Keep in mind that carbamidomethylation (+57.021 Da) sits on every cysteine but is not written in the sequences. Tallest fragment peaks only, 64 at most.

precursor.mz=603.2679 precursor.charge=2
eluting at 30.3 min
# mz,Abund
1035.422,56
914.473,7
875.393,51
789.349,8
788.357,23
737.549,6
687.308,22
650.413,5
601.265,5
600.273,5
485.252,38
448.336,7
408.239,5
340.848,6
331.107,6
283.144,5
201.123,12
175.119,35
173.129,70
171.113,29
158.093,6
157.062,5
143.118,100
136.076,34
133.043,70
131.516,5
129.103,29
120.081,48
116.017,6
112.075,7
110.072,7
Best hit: AVCSTSDFYR - 0.99
Molecular formula: C51H76N14O18S; Error: +2.5 ppm; Intensity explained: 72%; Backbone bonds with an ion: 7 of 9; Neutral mass: 1204.521 Da; Residues whose order the peaks leave open: A1-V2, F8-Y9
Identified fragments:
m/z 120.081: immonium F
m/z 133.043: immonium C(cam)
m/z 136.076: immonium Y
m/z 143.118: a2
m/z 158.093: y1-NH3
m/z 171.113: b2
m/z 175.119: y1
m/z 485.252: y3
m/z 600.273: y4
m/z 687.308: y5
m/z 788.357: y6
m/z 875.393: y7
m/z 1035.422: y8

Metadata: Conditions of this sample: organism: Treponema pedis; material: cell pellet. Digestion was done with trypsin. Run on Q Exactive.